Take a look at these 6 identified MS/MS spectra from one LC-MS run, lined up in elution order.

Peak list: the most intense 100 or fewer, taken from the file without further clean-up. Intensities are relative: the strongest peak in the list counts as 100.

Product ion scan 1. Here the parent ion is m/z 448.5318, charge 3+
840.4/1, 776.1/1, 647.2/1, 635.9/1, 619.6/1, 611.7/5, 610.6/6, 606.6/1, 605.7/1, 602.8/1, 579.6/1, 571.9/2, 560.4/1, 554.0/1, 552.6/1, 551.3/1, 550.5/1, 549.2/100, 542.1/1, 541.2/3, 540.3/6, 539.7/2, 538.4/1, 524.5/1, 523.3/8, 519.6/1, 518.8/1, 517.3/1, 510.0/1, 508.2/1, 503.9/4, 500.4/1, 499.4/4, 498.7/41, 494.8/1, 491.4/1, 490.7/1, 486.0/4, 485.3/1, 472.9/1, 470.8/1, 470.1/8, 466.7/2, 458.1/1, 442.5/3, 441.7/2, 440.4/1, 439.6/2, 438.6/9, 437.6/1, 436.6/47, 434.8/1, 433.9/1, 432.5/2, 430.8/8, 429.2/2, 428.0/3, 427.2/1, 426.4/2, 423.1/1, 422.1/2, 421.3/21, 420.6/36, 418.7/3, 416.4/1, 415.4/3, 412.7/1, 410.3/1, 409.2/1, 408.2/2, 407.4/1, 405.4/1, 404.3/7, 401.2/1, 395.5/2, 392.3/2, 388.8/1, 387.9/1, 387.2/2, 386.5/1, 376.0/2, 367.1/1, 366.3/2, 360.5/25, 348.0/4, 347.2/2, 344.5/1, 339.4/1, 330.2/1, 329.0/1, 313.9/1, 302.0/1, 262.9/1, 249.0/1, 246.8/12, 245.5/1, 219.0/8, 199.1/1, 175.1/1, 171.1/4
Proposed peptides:
#1 DMTGVGM(+15.99)M(+15.99)DAKR | fairly confident
Chemical formula: C51H90N16O20S3
Peak labels:
y10 2+	549.2
y9 2+	498.7
y7 2+	420.6
y10-H2O 3+	360.5
b2	246.8
y8 2+	470.1
a2	219.0
b3	348.0
b5	503.9
b8 2+	428.0
prec-H2O 3+	442.5

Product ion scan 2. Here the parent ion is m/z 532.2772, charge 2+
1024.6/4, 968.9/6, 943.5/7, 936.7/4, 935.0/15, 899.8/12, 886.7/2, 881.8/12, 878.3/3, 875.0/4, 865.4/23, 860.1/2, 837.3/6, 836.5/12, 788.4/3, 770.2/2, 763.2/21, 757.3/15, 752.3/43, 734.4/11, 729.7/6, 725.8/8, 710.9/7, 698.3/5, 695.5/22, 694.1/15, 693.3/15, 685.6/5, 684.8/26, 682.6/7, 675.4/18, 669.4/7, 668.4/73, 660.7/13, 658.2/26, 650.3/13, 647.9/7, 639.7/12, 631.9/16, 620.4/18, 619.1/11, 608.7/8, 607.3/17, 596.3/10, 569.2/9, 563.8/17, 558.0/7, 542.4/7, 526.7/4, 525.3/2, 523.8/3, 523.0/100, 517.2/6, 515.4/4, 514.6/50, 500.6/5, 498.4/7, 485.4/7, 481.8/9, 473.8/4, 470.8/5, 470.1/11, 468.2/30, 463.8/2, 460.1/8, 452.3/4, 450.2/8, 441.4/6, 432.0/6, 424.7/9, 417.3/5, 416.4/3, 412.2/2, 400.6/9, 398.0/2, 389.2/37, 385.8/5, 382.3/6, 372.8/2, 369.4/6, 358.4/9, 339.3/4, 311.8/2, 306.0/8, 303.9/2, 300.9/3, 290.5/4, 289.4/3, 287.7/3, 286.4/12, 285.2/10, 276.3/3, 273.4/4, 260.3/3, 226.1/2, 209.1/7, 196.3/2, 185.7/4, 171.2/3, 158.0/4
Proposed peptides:
#1 GAGDNFILEK | fairly confident
Chemical formula: C47H74N12O16
Peak labels:
prec-H2O 2+	523.0
y3	389.2
y8 2+	468.2
b7-NH3	658.2
y6	763.2
b7	675.4
a3	158.0
b8	788.4
y2	276.3
y7	878.3
b4	300.9
b5-NH3	398.0

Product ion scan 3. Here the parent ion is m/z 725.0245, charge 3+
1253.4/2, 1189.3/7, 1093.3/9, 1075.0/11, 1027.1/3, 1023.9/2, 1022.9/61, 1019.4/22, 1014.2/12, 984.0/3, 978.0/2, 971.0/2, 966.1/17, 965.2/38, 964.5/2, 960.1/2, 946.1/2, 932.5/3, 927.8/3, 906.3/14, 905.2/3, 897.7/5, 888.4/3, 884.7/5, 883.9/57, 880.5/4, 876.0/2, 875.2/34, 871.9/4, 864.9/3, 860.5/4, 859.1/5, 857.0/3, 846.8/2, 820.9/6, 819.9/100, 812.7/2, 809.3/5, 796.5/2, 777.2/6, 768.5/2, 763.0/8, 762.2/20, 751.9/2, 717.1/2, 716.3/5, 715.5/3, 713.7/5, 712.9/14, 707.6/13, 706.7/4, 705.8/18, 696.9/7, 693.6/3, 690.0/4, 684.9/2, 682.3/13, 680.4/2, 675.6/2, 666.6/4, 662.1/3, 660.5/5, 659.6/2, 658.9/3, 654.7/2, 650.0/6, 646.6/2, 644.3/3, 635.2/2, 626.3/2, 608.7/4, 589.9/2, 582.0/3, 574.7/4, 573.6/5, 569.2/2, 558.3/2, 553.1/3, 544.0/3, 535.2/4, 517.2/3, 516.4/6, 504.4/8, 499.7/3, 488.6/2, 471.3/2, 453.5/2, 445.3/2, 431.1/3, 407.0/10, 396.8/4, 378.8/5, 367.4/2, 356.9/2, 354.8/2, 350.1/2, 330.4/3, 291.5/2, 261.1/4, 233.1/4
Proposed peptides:
#1 GADYQDIDC(+57.02)FITDKVLTAK | confident
Chemical formula: C95H149N23O33S
Peak labels:
y14 2+	819.9
y17 2+	1022.9
y15 2+	883.9
y16 2+	965.2
y8	875.2
y13 2+	762.2
y12 2+	705.8
y17 3+	682.3
b4	407.0
b6	650.0
b16 2+	927.8
y8 13C	876.0

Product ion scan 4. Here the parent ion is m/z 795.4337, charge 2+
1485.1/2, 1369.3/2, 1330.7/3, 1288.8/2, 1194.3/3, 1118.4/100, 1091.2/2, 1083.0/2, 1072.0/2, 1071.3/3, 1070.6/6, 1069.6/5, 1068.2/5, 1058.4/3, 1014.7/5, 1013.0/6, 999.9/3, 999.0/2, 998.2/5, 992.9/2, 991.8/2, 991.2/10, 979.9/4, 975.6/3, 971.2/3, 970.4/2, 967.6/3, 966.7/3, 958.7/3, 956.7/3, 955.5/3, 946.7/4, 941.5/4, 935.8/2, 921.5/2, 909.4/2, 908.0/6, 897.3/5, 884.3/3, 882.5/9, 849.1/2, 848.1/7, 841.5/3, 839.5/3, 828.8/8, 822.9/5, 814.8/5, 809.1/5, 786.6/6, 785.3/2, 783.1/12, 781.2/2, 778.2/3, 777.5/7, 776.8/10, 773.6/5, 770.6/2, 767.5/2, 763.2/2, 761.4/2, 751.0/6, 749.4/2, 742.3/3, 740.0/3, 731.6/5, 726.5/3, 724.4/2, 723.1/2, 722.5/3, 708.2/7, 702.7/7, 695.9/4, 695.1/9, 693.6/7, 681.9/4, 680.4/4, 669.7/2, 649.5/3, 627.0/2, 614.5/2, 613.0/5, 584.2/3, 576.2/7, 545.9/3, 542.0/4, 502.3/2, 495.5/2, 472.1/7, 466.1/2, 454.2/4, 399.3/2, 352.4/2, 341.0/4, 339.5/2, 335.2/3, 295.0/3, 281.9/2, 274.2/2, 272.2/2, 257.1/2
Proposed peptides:
#1 EATGLPIVTELMSTK | confident
Chemical formula: C69H120N16O24S
Peak labels:
y10	1118.4
b9	882.5
y13 2+	695.1
b5	472.1
y6	708.2
b4-H2O	341.0
b5-H2O	454.2
y3	335.2
b8	781.2
y4	466.1

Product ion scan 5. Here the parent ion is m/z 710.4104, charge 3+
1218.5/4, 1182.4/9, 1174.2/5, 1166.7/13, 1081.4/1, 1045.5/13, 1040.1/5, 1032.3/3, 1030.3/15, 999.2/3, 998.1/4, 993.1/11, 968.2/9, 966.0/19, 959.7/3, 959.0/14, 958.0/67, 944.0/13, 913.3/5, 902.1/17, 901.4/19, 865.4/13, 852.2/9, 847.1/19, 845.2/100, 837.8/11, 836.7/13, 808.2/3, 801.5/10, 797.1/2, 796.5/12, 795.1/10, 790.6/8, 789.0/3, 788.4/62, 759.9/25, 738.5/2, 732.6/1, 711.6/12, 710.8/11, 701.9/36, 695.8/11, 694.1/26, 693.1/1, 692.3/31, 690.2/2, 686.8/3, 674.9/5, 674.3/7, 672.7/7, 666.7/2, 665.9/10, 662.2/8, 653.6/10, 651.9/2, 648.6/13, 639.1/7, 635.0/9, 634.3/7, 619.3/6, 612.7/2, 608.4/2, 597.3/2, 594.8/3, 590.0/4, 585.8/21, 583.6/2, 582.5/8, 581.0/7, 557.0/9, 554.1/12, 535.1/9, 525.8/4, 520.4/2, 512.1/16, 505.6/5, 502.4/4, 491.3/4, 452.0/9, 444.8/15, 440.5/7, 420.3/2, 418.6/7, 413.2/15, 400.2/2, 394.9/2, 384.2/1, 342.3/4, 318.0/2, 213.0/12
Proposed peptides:
#1 TILIIGDNAGEAVFDKLLAR | fairly confident
Chemical formula: C96H161N25O29
Peak labels:
y16 2+	845.2
y18 2+	958.0
y15 2+	788.4
y13 2+	701.9
y14 2+	759.9
y17 2+	901.4
y3-NH3	342.3

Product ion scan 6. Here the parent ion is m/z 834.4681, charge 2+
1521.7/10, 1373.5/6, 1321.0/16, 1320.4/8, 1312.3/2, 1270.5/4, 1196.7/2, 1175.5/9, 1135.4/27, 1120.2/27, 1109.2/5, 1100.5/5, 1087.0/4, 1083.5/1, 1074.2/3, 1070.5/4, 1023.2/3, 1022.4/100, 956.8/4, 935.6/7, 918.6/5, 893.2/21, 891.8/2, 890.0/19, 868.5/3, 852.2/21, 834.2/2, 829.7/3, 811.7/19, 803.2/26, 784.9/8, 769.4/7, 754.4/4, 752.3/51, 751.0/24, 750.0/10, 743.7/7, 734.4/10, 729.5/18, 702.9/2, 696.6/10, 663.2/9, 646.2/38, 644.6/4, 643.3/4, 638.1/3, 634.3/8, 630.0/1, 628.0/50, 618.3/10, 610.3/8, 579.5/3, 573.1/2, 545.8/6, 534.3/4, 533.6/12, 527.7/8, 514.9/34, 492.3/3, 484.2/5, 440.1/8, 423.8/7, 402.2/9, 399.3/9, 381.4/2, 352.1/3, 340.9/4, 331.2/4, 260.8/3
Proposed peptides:
#1 ISFGGALPFLNGISFK | confident
Chemical formula: C81H122N18O20
Peak labels:
y9	1022.4
b7-H2O	628.0
b7	646.2
b6-H2O	514.9
y10	1135.4
b15	1521.7
y14 2+	734.4
a7	618.3
y13	1320.4
b11-NH3	1100.5
y5-NH3	534.3
b13-NH3	1270.5
y9 13C	1023.2

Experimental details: Organism of origin: Trichococcus patagoniensis. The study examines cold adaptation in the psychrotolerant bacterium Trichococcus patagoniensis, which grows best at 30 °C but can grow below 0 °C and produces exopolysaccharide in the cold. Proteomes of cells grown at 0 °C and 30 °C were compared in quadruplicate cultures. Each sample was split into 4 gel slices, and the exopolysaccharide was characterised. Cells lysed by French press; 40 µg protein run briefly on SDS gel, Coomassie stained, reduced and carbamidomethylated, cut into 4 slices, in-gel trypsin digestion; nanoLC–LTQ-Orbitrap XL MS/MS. The sample: strain: DSM 18806T; material: cells; treatment: growth at 0 °C; extract: French press lysate, in-gel tryptic digest; fraction: gel slice c. For digestion, trypsin was used. Dissociation method: CID. The fragment scans are low resolution (about ±0.5 m/z).